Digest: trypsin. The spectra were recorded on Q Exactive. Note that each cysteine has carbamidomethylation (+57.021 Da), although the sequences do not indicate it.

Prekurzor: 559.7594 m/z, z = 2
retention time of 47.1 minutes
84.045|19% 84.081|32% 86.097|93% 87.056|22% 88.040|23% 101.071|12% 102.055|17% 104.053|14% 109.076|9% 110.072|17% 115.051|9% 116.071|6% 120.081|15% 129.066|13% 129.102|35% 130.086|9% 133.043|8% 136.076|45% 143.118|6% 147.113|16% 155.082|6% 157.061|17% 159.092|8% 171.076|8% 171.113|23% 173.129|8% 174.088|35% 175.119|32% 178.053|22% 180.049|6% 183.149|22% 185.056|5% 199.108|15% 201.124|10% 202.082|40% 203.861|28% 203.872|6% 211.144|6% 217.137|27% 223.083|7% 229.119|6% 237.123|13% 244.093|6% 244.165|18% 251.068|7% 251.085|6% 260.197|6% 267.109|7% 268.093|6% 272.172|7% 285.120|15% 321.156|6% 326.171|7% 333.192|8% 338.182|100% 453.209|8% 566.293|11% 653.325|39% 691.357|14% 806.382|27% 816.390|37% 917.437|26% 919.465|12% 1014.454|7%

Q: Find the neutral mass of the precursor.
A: 1117.504 Da, obtained as 2 × (m/z − 1.00728).

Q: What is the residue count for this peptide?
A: 9 residues.

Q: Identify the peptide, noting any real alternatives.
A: NSTYSLDYR
P(correct): 99%

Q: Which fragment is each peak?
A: 338.18 y2, 86.10 immonium L/I, 136.08 immonium Y, 202.08 b2, 653.33 y5, 816.39 y6, 174.09 a2, 175.12 y1, 917.44 y7, 88.04 immonium D, 87.06 a1, 285.12 b3-H2O, 566.29 y4, 201.12 internal SL, 453.21 y3, 173.13 internal SL-CO, 229.12 internal LD, 321.16 y2-NH3, 185.06 b2-NH3